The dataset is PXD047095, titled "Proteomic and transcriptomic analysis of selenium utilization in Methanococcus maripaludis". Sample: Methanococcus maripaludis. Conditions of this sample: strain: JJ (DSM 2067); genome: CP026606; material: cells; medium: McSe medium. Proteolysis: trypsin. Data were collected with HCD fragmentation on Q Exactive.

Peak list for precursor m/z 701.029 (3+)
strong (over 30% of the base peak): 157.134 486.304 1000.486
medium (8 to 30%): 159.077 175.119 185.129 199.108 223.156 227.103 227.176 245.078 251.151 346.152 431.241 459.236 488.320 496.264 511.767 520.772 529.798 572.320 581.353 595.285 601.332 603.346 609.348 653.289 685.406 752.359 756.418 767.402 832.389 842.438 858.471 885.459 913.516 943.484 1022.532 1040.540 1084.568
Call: not identified
Measured neutral mass: 2100.065 Da